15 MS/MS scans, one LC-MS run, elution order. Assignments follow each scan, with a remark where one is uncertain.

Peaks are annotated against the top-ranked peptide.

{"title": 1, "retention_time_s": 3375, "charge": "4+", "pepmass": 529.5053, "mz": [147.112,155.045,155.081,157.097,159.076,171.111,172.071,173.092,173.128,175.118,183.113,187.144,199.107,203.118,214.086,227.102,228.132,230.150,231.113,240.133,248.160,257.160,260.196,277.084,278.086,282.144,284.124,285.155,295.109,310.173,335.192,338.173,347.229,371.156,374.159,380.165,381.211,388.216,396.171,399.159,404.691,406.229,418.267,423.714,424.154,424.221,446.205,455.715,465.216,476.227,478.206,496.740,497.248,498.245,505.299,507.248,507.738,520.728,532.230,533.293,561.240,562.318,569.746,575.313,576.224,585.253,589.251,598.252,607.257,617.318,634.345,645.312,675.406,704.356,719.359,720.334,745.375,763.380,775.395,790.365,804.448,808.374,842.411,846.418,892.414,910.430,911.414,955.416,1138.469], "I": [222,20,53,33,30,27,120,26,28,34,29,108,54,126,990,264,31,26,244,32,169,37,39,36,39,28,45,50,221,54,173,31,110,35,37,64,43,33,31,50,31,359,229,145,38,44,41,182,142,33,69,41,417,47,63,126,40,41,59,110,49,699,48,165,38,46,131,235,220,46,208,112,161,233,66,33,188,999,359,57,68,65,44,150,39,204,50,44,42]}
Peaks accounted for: 147.112 (y1 +K), 248.160 (y2 +T), 335.192 (y3 +S), 406.229 (y4 +A), 505.299 (y5 +V), 562.318 (y6 +G), 675.406 (y7 +I), 804.448 (y8 +E), 532.230 (b5), 645.312 (b6 +L), 808.374 (b7 +Y), 404.691 (b7^2), 955.416 (b8 +M(+15.99)), 478.206 (b8^2), 607.257 (b11^2 +NSG), 230.150 (y2-18), 388.216 (y4-18), 790.365 (b7-18), 1138.469 (b10-18), 569.746 (b10-18^2), 598.252 (b11-18^2), 173.092 (a2), 617.318 (a6), 284.124 (int(GPE)), 371.156 (int(SGPE))
Putative IDs:
* EAHGHLYM(+15.99)NSGPEIGVASTK selected as M+1 - 0.99

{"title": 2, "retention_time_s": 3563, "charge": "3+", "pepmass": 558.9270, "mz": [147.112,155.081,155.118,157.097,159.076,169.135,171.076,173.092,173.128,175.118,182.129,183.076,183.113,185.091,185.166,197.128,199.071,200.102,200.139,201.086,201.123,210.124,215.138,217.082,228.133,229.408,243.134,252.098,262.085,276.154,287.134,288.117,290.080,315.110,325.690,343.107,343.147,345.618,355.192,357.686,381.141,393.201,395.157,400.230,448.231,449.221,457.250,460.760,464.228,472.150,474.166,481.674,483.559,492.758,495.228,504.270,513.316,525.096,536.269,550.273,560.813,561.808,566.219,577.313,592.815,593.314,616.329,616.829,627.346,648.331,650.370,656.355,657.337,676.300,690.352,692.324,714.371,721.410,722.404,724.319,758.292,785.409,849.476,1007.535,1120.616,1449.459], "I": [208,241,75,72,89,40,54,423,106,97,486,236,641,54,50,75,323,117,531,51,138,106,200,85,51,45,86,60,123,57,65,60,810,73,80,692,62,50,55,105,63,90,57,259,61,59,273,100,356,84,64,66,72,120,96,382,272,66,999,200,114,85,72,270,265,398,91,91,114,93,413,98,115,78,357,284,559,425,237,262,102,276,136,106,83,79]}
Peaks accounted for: 175.118 (y1 +R), 464.228 (y4 +AAM(+15.99)), 577.313 (y5 +L), 714.371 (y6 +H), 357.686 (y6^2), 785.409 (y7 +A), 393.201 (y7^2), 492.758 (y9^2 +AQ), 536.269 (y10^2 +S), 592.815 (y11^2 +I), 657.337 (y12^2 +E), 201.086 (b2 +EA), 400.230 (y4-64), 513.316 (y5-64), 650.370 (y6-64), 325.690 (y6-64^2), 721.410 (y7-64), 460.760 (y9-64^2), 1007.535 (y10-64), 504.270 (y10-64^2), 1120.616 (y11-64), 560.813 (y11-64^2), 648.331 (y12-18^2), 183.076 (b2-18), 343.107 (b3-18), 472.150 (b4-18), 173.092 (a2), 287.134 (int(SAQ)), 593.314 (y11^2 M+1)
Putative IDs:
* EAC(+57.02)EISAQAHLAAM(+15.99)R selected as M+1 - 0.90

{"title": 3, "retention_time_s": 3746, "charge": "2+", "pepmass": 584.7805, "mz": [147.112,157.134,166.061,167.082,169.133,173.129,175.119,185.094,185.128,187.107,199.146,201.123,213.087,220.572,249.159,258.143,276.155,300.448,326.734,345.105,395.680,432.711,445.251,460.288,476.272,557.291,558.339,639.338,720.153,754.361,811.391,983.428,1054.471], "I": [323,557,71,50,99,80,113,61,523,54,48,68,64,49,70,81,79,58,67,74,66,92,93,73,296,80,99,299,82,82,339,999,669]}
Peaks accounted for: 147.112 (y1 +K), 276.155 (y2 +E), 476.272 (y4 +SI), 639.338 (y5 +Y), 754.361 (y6 +D), 811.391 (y7 +G), 983.428 (y9 +GD), 1054.471 (y10 +A), 185.128 (b2 +IA), 258.143 (y2-18), 157.134 (a2), 173.129 (int(SI-28)), 201.123 (int(SI)), 345.105 (int(GDGD))
Putative IDs:
* IAGDGDYSIEK selected as M+1 - 0.99

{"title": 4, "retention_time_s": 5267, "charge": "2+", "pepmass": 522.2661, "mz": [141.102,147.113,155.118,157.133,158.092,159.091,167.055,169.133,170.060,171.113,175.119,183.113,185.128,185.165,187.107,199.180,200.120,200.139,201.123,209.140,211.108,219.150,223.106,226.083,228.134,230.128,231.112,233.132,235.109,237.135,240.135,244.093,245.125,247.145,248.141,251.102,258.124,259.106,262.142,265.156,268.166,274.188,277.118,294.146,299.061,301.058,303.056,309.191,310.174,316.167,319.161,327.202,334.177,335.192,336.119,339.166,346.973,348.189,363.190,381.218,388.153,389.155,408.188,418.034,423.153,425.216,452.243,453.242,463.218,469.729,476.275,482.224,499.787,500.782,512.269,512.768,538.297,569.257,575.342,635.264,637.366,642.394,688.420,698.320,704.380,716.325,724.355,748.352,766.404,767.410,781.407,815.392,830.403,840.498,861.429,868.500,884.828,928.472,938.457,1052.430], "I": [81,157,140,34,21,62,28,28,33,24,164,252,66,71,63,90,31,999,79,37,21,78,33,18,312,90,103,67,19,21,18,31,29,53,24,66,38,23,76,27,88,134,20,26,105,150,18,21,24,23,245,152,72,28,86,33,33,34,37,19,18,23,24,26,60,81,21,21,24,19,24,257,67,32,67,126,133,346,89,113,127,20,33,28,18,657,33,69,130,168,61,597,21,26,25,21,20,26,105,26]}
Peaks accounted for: 147.113 (y1 +K), 262.142 (y2 +D), 319.161 (y3 +G), 482.224 (y4 +Y), 569.257 (y5 +S), 716.325 (y6 +F), 815.392 (y7 +V), 928.472 (y8 +L), 228.134 (b2 +NL), 327.202 (b3 +V), 698.320 (y6-18), 211.108 (b2-17), 309.191 (b3-18), 310.174 (b3-17), 200.139 (a2), 219.150 (int(VF-28)), 223.106 (int(SY-28)), 235.109 (int(FS)), 247.145 (int(VF)), 251.102 (int(SY)), 316.167 (int(VFS-18)), 334.177 (int(VFS)), 336.119 (int(YGD)), 423.153 (int(SYGD))
Putative IDs:
* NLVFSYGDK selected as M+1 - 0.99

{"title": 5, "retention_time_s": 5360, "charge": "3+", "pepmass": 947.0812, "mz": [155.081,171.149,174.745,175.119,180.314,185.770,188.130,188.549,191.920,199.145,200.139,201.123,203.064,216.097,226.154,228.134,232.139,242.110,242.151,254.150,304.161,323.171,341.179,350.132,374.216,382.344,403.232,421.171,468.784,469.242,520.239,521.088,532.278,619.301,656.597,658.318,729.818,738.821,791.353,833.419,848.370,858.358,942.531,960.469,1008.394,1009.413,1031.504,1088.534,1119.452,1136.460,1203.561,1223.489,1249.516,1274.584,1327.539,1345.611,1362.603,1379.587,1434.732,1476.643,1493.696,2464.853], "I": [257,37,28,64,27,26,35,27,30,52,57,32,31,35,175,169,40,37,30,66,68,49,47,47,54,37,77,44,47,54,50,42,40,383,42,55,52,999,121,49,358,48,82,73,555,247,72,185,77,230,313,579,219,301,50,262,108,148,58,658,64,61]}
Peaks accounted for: 175.119 (y1 +R), 304.161 (y2 +E), 403.232 (y3 +V), 532.278 (y4 +E), 619.301 (y5 +S), 791.353 (y7 +GD), 848.370 (y8 +G), 1008.394 (y9 +C(+57.02)), 1136.460 (y10 +Q), 1223.489 (y11 +S), 1379.587 (y13 +GV), 1476.643 (y14 +P), 738.821 (y14^2), 228.134 (b2 +NL), 658.318 (b7), 1249.516 (b13), 1362.603 (b14 +I), 1119.452 (y10-17), 729.818 (y14-18^2), 469.242 (b5-18), 200.139 (a2), 155.081 (int(PG)), 203.064 (int(SD)), 216.097 (int(SQ)), 254.150 (int(PGV)), 341.179 (int(PGVS))
Putative IDs:
* NLTTGGNC(+57.02)TGASDIPGVSQC(+57.02)GGDSEVER selected as M+1 - 0.99

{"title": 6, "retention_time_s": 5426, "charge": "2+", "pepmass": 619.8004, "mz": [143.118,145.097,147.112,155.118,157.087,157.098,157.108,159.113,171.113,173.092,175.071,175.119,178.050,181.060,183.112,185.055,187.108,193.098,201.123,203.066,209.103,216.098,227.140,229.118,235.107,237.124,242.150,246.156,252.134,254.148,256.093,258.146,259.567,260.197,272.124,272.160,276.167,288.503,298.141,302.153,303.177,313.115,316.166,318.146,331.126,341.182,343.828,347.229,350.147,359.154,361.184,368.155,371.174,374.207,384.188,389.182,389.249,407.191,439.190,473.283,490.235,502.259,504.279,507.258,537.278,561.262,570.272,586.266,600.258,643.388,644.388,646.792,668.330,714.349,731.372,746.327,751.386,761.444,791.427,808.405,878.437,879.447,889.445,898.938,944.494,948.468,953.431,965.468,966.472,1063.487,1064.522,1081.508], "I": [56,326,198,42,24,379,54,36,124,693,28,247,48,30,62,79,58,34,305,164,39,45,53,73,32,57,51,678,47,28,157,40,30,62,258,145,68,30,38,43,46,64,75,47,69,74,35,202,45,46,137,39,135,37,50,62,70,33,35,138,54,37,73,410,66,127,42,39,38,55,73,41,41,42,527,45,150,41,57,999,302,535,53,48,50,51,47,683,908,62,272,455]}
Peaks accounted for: 147.112 (y1 +K), 260.197 (y2 +L), 347.229 (y3 +S), 507.258 (y4 +C(+57.02)), 751.386 (y6 +ML), 808.405 (y7 +G), 879.447 (y8 +A), 966.472 (y9 +S), 1081.508 (y10 +D), 157.098 (b2 +GV), 272.124 (b3 +D), 359.154 (b4 +S), 490.235 (y4-17), 948.468 (y9-18), 1063.487 (y10-18), 216.098 (int(SAG)), 302.153 (int(GML)), 331.126 (int(DSAG))
Putative IDs:
* GVDSAGMLC(+57.02)SLK selected as M+1 - 0.99

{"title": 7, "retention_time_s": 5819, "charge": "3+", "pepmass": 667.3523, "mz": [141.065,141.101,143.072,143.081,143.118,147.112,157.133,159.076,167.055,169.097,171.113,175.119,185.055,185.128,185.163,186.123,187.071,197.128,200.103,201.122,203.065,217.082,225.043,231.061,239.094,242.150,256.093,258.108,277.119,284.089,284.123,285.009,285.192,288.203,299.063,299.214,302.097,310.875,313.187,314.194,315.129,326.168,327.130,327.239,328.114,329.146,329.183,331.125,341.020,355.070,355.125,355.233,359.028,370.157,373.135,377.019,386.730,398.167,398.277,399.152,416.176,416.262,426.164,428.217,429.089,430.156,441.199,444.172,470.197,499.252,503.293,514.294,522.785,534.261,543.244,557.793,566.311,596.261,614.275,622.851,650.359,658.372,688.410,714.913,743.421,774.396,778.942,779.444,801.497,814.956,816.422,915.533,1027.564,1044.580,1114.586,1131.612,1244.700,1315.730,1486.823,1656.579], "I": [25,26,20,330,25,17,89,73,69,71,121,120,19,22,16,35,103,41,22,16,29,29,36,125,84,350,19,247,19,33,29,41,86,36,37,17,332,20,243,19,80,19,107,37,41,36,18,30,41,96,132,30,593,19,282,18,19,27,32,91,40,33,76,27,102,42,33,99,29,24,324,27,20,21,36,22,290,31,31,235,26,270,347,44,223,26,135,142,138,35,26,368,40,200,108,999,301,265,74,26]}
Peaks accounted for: 175.119 (y1 +R), 288.203 (y2 +I), 416.262 (y3 +Q), 503.293 (y4 +S), 688.410 (y5 +K(+57.02)), 801.497 (y6 +L), 915.533 (y7 +N), 1044.580 (y8 +E), 1131.612 (y9 +S), 566.311 (y9^2), 1244.700 (y10 +I), 622.851 (y10^2), 1315.730 (y11 +A), 658.372 (y11^2), 714.913 (y12^2 +L), 743.421 (y13^2 +G), 778.942 (y14^2 +A), 143.081 (b2 +AA), 258.108 (b3 +D), 373.135 (b4 +D), 444.172 (b5 +A), 1114.586 (y9-17), 557.793 (y9-17^2), 355.125 (b4-18), 426.164 (b5-18), 416.176 (a5), 143.118 (int(GL-28)), 157.133 (int(LA-28)), 159.076 (int(AD-28)), 171.113 (int(GL)), 185.128 (int(LA)), 187.071 (int(AD)), 200.103 (int(AAG)), 201.122 (int(IS)), 203.065 (int(DD-28)), 217.082 (int(SE)), 231.061 (int(DD)), 242.150 (int(QI)), 302.097 (int(ADD)), 313.187 (int(AAGL)), 315.129 (int(DAAG)), 329.183 (int(SQI)), 331.125 (int(SEN)), 355.233 (int(GLAI)), 779.444 (y14^2 M+1)
Putative IDs:
* AADDAAGLAISENLK(+57.02)SQIR - 0.90

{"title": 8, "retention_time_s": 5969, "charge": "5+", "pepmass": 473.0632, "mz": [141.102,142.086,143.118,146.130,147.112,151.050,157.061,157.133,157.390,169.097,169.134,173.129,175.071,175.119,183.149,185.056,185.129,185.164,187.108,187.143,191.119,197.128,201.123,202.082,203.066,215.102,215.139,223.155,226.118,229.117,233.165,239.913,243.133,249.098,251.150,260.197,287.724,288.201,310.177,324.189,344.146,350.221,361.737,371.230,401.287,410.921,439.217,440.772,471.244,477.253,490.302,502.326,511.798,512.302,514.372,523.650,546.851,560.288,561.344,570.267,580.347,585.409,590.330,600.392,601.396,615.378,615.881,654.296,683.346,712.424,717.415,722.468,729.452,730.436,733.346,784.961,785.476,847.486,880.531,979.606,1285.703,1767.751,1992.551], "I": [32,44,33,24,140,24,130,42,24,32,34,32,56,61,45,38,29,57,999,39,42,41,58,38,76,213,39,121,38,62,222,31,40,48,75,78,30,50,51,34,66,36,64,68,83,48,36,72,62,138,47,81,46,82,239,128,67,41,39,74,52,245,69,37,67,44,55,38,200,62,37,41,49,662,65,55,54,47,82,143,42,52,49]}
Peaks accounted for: 175.119 (y1 +R), 288.201 (y2 +I), 401.287 (y3 +I), 514.372 (y4 +L), 585.409 (y5 +A), 722.468 (y6 +H), 361.737 (y6^2), 880.531 (y8 +SA), 440.772 (y8^2), 979.606 (y9 +V), 490.302 (y9^2), 546.851 (y10^2 +L), 615.378 (y11^2 +H), 784.961 (y14^2 +PLE), 523.650 (y14^3), 561.344 (y15^3 +L), 203.066 (b2 +SD), 185.056 (b2-18), 175.071 (a2), 350.221 (int(HLV)), 371.230 (int(LVSA)), 590.330 (int(PLEHL)), 615.881 (y11^2 M+1)
Putative IDs:
* SDNPQHLPLEHLVSAHALIIR selected as M+1 - 0.98

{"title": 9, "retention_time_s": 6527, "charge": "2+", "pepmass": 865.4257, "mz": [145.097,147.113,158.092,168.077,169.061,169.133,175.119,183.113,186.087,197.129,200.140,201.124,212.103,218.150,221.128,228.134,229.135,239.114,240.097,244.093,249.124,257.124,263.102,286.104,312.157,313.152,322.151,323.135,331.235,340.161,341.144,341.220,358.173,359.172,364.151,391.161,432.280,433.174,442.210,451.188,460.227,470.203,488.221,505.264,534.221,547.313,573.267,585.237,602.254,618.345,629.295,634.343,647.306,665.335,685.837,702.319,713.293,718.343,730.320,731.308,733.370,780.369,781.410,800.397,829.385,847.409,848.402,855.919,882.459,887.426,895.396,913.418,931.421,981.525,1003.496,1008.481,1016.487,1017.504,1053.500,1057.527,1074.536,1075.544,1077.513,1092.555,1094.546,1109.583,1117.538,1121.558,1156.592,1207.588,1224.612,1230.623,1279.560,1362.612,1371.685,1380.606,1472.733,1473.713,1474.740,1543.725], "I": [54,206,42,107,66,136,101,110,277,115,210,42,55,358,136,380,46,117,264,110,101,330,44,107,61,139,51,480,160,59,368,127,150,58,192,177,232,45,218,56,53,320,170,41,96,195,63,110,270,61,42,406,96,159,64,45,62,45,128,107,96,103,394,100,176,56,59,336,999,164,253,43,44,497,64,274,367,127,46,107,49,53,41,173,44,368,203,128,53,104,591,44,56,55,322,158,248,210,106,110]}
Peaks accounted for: 147.113 (y1 +K), 218.150 (y2 +A), 331.235 (y3 +I), 432.280 (y4 +T), 547.313 (y5 +D), 634.343 (y6 +S), 781.410 (y7 +F), 882.459 (y8 +T), 981.525 (y9 +V), 1109.583 (y10 +Q), 1224.612 (y11 +D), 1371.685 (y12 +F), 1472.733 (y13 +T), 186.087 (b2 +QG), 257.124 (b3 +A), 358.173 (b4 +T), 200.140 (y2-18), 201.124 (y2-17), 1092.555 (y10-17), 1207.588 (y11-17), 168.077 (b2-18), 169.061 (b2-17), 239.114 (b3-18), 240.097 (b3-17), 340.161 (b4-18), 341.144 (b4-17), 602.254 (b6-18), 730.320 (b7-18), 731.308 (b7-17), 829.385 (b8-18), 931.421 (b9-17), 1279.560 (b12-18), 1380.606 (b13-18), 158.092 (a2), 855.919 (prec-18^2), 221.128 (int(TF-28)), 228.134 (int(QV)), 244.093 (int(DQ)), 249.124 (int(TF)), 263.102 (int(FD)), 364.151 (int(TFD)), 391.161 (int(FDQ))
Putative IDs:
* QGATFDQVTFSDTIAK selected as M+1 - 0.99

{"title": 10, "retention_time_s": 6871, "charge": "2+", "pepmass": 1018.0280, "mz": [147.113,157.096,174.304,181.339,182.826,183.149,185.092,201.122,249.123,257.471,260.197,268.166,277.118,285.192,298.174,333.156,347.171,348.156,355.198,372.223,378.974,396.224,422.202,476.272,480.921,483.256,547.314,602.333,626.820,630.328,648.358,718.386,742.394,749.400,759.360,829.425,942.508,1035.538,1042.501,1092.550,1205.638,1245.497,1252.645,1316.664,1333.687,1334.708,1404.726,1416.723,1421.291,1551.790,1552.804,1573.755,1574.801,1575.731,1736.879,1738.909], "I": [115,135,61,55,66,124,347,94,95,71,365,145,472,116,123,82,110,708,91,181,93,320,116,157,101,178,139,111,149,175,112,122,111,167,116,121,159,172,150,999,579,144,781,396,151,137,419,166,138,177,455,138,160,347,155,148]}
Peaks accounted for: 147.113 (y1 +K), 260.197 (y2 +L), 476.272 (y4 +TD), 547.314 (y5 +A), 648.358 (y6 +T), 749.400 (y7 +T), 1035.538 (y10 +GTQ), 1092.550 (y11 +G), 1205.638 (y12 +L), 1333.687 (y13 +Q), 1404.726 (y14 +A), 1551.790 (y15 +F), 1736.879 (y17 +GQ), 185.092 (b2 +SP), 298.174 (b3 +L), 355.198 (b4 +G), 483.256 (b5 +Q), 630.328 (b6 +F), 829.425 (b8 +AQ), 942.508 (b9 +L), 1316.664 (y13-17), 157.096 (a2), 602.333 (a6), 268.166 (int(PLG)), 333.156 (int(GQF)), 347.171 (int(QFA)), 396.224 (int(PLGQ)), 1552.804 (y15 M+1)
Putative IDs:
* SPLGQFAQLGGTQTTATDLK selected as M+1 - 0.99

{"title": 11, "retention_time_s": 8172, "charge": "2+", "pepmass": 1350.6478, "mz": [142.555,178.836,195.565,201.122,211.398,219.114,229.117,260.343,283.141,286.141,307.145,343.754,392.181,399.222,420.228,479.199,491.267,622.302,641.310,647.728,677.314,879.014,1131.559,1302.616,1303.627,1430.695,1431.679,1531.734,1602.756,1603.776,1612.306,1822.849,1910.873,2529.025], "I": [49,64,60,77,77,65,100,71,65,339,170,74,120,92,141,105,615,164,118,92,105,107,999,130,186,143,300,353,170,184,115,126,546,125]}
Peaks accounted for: 307.145 (y2 +C(+57.02)K), 420.228 (y3 +L), 491.267 (y4 +A), 622.302 (y5 +M), 1131.559 (y10), 1302.616 (y12 +GN), 1430.695 (y14 +GA), 1531.734 (y15 +T), 1602.756 (y16 +A), 1822.849 (y18 +GY), 229.117 (b2 +DL), 286.141 (b3 +G), 399.222 (b4 +L), 677.314 (b6 +DY), 201.122 (a2), 283.141 (int(PNA)), 392.181 (int(LDY)), 641.310 (int(PNANLM)), 1303.627 (y12 M+1)
Putative IDs:
* DLGLDYLSGYATGAGNPNANLMALC(+57.02)K selected as M+1 - 0.99

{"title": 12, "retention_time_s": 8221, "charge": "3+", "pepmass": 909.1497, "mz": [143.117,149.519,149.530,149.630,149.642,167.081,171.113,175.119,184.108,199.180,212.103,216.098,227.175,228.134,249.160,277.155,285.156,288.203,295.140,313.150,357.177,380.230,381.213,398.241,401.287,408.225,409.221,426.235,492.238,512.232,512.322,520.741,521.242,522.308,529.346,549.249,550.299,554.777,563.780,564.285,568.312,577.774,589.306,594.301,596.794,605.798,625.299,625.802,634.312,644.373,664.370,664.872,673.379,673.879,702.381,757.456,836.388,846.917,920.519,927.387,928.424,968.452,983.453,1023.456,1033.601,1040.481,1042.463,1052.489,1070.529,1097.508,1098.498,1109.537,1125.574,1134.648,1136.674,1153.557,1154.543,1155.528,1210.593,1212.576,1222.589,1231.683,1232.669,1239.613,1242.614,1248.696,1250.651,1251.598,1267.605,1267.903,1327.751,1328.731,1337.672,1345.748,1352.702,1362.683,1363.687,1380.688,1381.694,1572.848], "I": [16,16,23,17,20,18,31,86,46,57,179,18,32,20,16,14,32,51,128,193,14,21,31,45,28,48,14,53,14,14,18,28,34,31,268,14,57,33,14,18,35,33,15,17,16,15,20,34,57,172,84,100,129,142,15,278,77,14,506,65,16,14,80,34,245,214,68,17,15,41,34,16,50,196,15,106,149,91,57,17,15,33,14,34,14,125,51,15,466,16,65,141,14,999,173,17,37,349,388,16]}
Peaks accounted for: 175.119 (y1 +R), 288.203 (y2 +L), 401.287 (y3 +L), 529.346 (y4 +Q), 644.373 (y5 +D), 757.456 (y6 +L), 920.519 (y7 +Y), 1033.601 (y8 +L), 1134.648 (y9 +T), 1248.696 (y10 +N), 1345.748 (y11 +P), 673.379 (y11^2), 227.175 (b2 +IL), 550.299 (b5 +ADH), 836.388 (b8 +N(+0.98)GN), 983.453 (b9 +F), 492.238 (b9^2), 1040.481 (b10 +G), 520.741 (b10^2), 1153.557 (b11 +L), 1210.593 (b12 +G), 605.798 (b12^2), 1267.605 (b13 +G), 634.312 (b13^2), 1380.688 (b14 +L), 846.917 (b17^2 +PNT), 512.322 (y4-17), 1231.683 (y10-17), 1327.751 (y11-18), 1328.731 (y11-17), 664.370 (y11-18^2), 664.872 (y11-17^2), 1023.456 (b10-17), 512.232 (b10-17^2), 596.794 (b12-18^2), 625.299 (b13-18^2), 625.802 (b13-17^2), 1362.683 (b14-18), 199.180 (a2), 1125.574 (a11), 1239.613 (a13), 1352.702 (a14), 143.117 (int(GL-28)), 171.113 (int(GL)), 184.108 (int(PN-28)), 212.103 (int(PN)), 216.098 (int(NT)), 228.134 (int(GLG)), 249.160 (int(LY-28)), 277.155 (int(LY)), 285.156 (int(GLGG)), 295.140 (int(PNT-18)), 313.150 (int(PNT)), 357.177 (int(LDQ)), 426.235 (int(LPNT)), 702.381 (int(PNTLYL)), 521.242 (b10^2 M+1), 673.879 (y11^2 M+1), 1381.694 (b14 M+1)
Putative IDs:
* ILADHN(+0.98)GNFGLGGLPNTLYLDQLLR - 0.80
* ILADHNGN(+0.98)FGLGGLPNTLYLDQLLR - 0.20
Localization is not certain.

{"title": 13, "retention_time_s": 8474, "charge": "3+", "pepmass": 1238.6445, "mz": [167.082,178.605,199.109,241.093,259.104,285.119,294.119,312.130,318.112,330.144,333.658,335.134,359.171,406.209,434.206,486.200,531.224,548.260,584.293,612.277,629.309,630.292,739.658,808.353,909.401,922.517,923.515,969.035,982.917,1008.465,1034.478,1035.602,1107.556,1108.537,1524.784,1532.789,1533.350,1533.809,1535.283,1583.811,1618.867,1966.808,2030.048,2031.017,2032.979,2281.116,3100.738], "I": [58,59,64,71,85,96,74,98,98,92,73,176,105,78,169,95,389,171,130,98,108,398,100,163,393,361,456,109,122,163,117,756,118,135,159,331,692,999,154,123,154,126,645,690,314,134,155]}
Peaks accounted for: 548.260 (y5), 808.353 (y7 +ME), 909.401 (y8 +T), 1008.465 (y9 +V), 1107.556 (y10 +V), 2030.048 (y18), 1532.789 (y27^2), 259.104 (b3 +GNS), 330.144 (b4 +A), 241.093 (b3-18), 312.130 (b4-18), 531.224 (b6-17), 629.309 (b7-18), 630.292 (b7-17), 318.112 (int(MEG))
Putative IDs:
* GNSAFAVPSLFLNLHIPLQEDNLLVVTMEGSEQK selected as M+3 - 0.85

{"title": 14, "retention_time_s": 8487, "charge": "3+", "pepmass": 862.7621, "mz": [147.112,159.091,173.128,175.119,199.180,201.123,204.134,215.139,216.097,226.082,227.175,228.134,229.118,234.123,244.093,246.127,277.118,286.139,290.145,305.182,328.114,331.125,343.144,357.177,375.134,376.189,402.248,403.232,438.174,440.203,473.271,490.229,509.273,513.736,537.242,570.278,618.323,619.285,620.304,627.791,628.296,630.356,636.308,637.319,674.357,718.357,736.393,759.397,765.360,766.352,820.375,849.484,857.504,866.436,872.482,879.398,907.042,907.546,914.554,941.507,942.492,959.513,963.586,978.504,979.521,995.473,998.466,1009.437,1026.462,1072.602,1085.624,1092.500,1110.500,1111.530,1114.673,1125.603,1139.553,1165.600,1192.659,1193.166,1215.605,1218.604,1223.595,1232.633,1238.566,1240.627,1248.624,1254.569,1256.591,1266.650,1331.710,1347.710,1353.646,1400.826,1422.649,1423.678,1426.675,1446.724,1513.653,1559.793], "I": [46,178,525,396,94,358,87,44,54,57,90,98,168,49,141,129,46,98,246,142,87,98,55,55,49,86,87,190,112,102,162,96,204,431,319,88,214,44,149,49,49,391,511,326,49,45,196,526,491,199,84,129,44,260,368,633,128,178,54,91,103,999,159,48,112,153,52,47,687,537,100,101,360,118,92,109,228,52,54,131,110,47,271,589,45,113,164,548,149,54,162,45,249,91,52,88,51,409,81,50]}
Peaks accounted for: 175.119 (y1 +R), 290.145 (y2 +D), 403.232 (y3 +I), 630.356 (y5 +NL), 759.397 (y6 +E), 872.482 (y7 +L), 959.513 (y8 +S), 1072.602 (y9 +L), 1232.633 (y10 +C(+57.02)), 1331.710 (y11 +V), 1446.724 (y12 +D), 1559.793 (y13 +I), 438.174 (b4), 537.242 (b5 +V), 636.308 (b6 +V), 765.360 (b7 +E), 879.398 (b8 +N), 440.203 (b8^2), 1026.462 (b9 +F), 513.736 (b9^2), 1139.553 (b10 +I), 570.278 (b10^2), 1254.569 (b11 +D), 627.791 (b11^2), 1353.646 (b12 +V), 1513.653 (b13 +C(+57.02)), 941.507 (y8-18), 942.492 (y8-17), 1215.605 (y10-17), 619.285 (b6-17), 1009.437 (b9-17), 998.466 (a9), 173.128 (int(LS-28)), 199.180 (int(LI-28)), 201.123 (int(LS)), 216.097 (int(QD-28)), 227.175 (int(LI)), 228.134 (int(NL)), 229.118 (int(VE)), 244.093 (int(QD)), 357.177 (int(LEN)), 375.134 (int(DVC(+57.02))), 376.189 (int(FID)), 490.229 (int(VENF)), 628.296 (b11^2 M+1)
Putative IDs:
* HGQDVVENFIDVC(+57.02)LSLENLIDR selected as M+1 - 0.99

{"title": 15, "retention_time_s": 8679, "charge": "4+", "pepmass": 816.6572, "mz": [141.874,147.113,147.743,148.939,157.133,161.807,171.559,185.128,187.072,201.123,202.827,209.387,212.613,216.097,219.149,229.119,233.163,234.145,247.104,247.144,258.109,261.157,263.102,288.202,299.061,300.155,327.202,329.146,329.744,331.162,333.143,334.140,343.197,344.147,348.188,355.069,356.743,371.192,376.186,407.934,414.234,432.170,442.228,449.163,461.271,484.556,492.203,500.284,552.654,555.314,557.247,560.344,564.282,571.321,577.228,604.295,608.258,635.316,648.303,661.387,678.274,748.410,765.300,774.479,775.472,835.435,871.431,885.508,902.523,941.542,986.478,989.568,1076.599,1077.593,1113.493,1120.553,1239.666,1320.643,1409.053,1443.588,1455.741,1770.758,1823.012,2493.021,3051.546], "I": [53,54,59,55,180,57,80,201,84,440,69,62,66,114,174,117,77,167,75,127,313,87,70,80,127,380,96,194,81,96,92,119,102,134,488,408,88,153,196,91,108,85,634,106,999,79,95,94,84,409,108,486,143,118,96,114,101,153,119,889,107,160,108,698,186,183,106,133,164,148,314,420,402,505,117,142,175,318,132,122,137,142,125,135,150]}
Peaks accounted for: 147.113 (y1 +K), 234.145 (y2 +S), 348.188 (y3 +N), 461.271 (y4 +L), 560.344 (y5 +V), 661.387 (y6 +T), 774.479 (y7 +L), 902.523 (y8 +Q), 989.568 (y9 +S), 1076.599 (y10 +S), 1239.666 (y11 +Y), 1455.741 (y13 +DT), 185.128 (b2 +AL), 300.155 (b3 +D), 371.192 (b4 +A), 442.228 (b5 +A), 555.314 (b6 +L), 986.478 (b11), 331.162 (y3-17), 885.508 (y8-17), 157.133 (a2), 343.197 (a4), 414.234 (a5), 187.072 (int(DA)), 201.123 (int(LS)), 216.097 (int(SQ)), 219.149 (int(FV-28)), 229.119 (int(LD)), 247.144 (int(FV)), 258.109 (int(DAA)), 263.102 (int(DF)), 327.202 (int(VLN)), 334.140 (int(ADF)), 344.147 (int(VED)), 376.186 (int(DIF)), 449.163 (int(DFAD)), 1077.593 (y10 M+1)
Putative IDs:
* ALDAALSTGADFADIFVEDTYSSQLTVLNSK selected as M+1 - 0.99

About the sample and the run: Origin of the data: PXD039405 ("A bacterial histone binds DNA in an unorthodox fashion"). The sample: organism: Bdellovibrio bacteriovorus; material: cells; extract: whole cell extract; method: Q Exactive, HCD, 120 min gradient. Proteins were proteolysed with trypsin. Fragmentation: HCD.